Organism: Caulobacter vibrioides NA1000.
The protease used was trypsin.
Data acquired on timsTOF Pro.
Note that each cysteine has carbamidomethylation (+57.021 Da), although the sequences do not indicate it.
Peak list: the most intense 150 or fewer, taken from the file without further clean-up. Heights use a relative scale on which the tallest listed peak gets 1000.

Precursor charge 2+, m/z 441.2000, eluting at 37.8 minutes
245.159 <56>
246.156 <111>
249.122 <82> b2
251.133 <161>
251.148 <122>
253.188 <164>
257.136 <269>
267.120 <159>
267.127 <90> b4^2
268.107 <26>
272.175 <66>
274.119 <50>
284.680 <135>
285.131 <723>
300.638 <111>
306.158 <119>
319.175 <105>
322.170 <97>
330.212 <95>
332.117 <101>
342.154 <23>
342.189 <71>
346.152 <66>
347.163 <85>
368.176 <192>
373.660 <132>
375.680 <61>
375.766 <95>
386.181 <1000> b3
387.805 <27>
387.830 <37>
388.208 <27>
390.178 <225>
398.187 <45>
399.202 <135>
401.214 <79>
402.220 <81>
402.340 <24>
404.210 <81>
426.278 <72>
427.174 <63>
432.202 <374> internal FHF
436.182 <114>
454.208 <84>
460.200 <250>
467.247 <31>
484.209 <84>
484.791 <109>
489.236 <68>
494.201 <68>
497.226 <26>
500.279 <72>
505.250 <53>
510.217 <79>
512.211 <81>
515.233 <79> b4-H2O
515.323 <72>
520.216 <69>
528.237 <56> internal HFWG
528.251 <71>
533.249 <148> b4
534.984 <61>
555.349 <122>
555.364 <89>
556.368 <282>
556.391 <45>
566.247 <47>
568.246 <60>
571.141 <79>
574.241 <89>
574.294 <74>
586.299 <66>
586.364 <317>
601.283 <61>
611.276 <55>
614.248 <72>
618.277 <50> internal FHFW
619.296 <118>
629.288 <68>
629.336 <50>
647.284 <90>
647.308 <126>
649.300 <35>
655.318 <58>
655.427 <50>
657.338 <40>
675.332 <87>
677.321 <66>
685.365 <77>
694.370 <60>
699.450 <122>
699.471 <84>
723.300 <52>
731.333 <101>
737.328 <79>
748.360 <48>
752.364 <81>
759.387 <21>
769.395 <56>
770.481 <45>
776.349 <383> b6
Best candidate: TFHFWGS
Confidence: tentative
Precursor neutral mass: 880.385 Da